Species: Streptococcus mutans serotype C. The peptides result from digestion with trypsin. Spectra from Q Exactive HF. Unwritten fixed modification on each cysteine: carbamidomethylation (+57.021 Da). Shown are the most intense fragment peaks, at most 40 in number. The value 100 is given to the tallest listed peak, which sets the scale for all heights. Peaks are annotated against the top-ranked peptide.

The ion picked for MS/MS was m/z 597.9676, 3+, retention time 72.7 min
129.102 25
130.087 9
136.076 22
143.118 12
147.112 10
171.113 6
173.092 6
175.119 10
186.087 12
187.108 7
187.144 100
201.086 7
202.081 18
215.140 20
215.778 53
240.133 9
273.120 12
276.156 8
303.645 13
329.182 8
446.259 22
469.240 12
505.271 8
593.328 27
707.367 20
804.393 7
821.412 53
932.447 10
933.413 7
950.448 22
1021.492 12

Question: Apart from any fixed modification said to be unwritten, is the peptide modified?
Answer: No modifications to list.

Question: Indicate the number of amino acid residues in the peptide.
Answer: The peptide has 17 residues.

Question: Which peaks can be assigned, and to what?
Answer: 147.11 -> y1, 276.16 -> y2, 446.26 -> y4, 593.33 -> y5, 707.37 -> y6, 821.41 -> y7, 950.45 -> y8, 1021.49 -> y9, 215.14 -> b2, 329.18 -> b3, 129.10 -> y1-H2O, 130.09 -> y1-NH3, 804.39 -> y7-NH3, 932.45 -> y8-H2O, 933.41 -> y8-NH3, 469.24 -> b5-H2O, 187.14 -> a2, 143.12 -> internal-AV-CO, 171.11 -> internal-AV, 173.09 -> internal-AE-CO, 186.09 -> internal-AN, 201.09 -> internal-AE, 202.08 -> internal-NS, 273.12 -> internal-NSA

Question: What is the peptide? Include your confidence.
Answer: TLNSAVANAENNFGLEK
Reliability: 99%
Alternatives: none

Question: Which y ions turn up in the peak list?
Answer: y1, y2, y4, y5, y6, y7, y8 and y9.

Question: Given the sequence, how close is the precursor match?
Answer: A theoretical m/z of 597.9672 puts the error at +0.6 ppm.

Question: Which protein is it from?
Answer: Large ribosomal subunit protein uL22 (rplV, Q8DS19), residues 54 to 70.

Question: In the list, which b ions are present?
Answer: b2 and b3.